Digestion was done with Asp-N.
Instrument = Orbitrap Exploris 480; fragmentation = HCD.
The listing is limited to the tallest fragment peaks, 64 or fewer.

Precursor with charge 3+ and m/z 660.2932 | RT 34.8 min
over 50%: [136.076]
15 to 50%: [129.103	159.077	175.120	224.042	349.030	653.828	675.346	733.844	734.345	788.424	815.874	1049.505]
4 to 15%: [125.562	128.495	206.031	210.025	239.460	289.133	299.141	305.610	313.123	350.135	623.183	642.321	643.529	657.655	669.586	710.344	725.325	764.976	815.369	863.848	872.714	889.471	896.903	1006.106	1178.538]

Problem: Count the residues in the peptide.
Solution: 15 residues.

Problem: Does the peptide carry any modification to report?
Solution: Yes, modified as follows: carbamidomethylation on C5 and carbamidomethylation on C8.

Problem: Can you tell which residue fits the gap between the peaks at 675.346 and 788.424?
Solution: Observed 113.078, residue mass 113.084, matched to leucine or isoleucine (L/I).

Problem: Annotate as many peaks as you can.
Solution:
- 175.120: y1
- 675.346: y5
- 788.424: y6
- 889.471: y7
- 1049.505: y8
- 1178.538: y9
- 653.828: y10^2
- 733.844: y11^2
- 815.369: y12^2
- 896.903: y13^2
- 350.135: b3
- 725.325: y11-NH3^2
- 159.077: a2
- 289.133: C(+57.02)K internal
- 136.076: imm Y
- 734.345: y11^2 isotope
- 815.874: y12^2 isotope

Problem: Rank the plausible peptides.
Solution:
* DAYYC(+57.02)KEC(+57.02)TIQEKDR, 99%

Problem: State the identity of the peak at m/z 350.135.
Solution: Identity of m/z 350.135: b3 - the first 3 residues (DAY), charge 1+.

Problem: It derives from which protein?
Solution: PHD finger-like domain-containing protein 5A (LOC113492055, A0A7E5VA29), residues 68 to 82.

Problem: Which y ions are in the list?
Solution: y1, y5, y6, y7, y8, y9, y10, y11, y12 and y13.